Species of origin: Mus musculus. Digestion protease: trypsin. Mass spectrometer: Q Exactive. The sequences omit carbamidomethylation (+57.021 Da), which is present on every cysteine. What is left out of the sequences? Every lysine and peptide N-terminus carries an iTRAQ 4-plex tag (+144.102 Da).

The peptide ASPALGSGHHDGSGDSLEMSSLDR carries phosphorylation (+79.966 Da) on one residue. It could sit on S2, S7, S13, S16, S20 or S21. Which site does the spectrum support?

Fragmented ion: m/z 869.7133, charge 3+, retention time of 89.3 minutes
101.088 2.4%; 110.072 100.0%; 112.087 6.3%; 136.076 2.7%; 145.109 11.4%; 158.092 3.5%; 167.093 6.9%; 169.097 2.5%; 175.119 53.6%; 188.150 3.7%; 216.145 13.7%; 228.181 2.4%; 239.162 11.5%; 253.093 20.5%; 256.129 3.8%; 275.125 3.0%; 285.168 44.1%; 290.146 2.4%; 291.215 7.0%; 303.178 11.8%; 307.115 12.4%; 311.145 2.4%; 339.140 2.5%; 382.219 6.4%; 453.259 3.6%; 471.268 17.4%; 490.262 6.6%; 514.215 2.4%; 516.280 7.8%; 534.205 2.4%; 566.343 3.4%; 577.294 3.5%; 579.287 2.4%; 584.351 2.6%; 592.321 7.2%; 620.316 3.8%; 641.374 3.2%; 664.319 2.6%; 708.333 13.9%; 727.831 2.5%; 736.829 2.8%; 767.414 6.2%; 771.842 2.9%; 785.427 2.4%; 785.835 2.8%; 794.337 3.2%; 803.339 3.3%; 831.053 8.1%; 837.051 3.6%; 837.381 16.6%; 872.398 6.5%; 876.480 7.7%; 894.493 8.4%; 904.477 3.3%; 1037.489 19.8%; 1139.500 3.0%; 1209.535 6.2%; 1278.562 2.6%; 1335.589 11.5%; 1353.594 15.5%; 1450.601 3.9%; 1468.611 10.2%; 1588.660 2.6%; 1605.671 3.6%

b2 at 303.178, b4 at 471.268 and b6 at 641.374: consistent with S7, not with S2. S7 fits y13 at 1353.594, y14 at 1468.611 and y15 at 1605.671; the alternative, S13, fails to. The fragment evidence, y9 at 1037.489, y13 at 1353.594 and y14 at 1468.611, agrees with S7 but not with S16. The location is S7: ASPALGS(+79.97)GHHDGSGDSLEMSSLDR.

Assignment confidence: 0.95
Peak labels:
175.119	y1
290.146	y2
490.262	y4
577.294	y5
708.333	y6
837.381	y7
1037.489	y9
1209.535	y11
1353.594	y13
1468.611	y14
1605.671	y15
803.339	y15^2
216.145	b1
303.178	b2
471.268	b4
584.351	b5
641.374	b6
1139.500	b10
158.092	y1-NH3
1278.562	y12-H2O
1335.589	y13-H2O
1450.601	y14-H2O
1588.660	y15-NH3
794.337	y15-H2O^2
285.168	b2-H2O
382.219	b3-H2O
453.259	b4-H2O
566.343	b5-H2O
767.414	b8-H3PO4
904.477	b9-H3PO4
736.829	b15-H3PO4^2
188.150	a1
837.051	precursor-H3PO4^3
169.097	PA internal
253.093	HD internal
256.129	SPA internal
275.125	HH internal
110.072	immonium H
112.087	immonium R-NH3
145.109	intact tag